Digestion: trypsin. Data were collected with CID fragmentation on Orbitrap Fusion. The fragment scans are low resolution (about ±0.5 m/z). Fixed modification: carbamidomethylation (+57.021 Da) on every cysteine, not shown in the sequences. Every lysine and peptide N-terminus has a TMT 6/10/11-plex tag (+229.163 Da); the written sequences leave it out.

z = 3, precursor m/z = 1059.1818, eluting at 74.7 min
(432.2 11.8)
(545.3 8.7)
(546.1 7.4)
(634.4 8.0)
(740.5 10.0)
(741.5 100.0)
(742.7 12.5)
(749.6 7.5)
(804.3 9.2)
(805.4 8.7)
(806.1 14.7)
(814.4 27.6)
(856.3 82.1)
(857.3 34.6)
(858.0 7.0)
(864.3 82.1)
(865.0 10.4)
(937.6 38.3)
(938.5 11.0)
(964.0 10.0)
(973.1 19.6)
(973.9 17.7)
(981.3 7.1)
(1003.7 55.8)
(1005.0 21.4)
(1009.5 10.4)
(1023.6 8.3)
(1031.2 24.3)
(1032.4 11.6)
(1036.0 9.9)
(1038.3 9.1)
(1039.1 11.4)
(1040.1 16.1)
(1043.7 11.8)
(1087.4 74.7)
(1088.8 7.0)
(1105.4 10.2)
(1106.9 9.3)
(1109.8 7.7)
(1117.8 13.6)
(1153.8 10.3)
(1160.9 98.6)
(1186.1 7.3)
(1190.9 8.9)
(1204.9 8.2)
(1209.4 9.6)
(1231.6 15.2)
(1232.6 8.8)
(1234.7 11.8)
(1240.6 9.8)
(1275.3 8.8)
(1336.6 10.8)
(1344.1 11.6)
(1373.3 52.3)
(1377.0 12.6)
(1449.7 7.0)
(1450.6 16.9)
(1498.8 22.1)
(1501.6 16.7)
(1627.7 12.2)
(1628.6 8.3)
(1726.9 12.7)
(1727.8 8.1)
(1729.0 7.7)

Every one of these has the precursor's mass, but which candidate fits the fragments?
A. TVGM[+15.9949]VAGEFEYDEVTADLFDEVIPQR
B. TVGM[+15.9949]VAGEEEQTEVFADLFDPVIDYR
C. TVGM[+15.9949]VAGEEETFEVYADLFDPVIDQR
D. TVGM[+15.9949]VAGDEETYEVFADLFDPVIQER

Answer: D
Matched b and y ions: 8 for A, 6 for B, 5 for C and 17 for D.

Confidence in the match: near certain, 99%
Peak identities: 432.2: y3 | 545.3: y4 | 634.4: b4 | 741.5: y6 | 814.4: b13(2+) | 856.3: y7 | 857.3: y7+i | 864.3: b14(2+) | 937.6: b15(2+) | 964.0: b16-H2O(2+) | 973.1: b16(2+) | 1003.7: y8 | 1036.0: y17(2+) | 1087.4: b18(2+) | 1160.9: b19(2+) | 1209.4: b20-H2O(2+) | 1231.6: y10 | 1232.6: y10+i | 1234.7: b10 | 1449.7: y12 | 1498.8: b12 | 1501.6: b25(2+) | 1627.7: b13 | 1628.6: b13+i | 1726.9: b14 | 1727.8: b14+i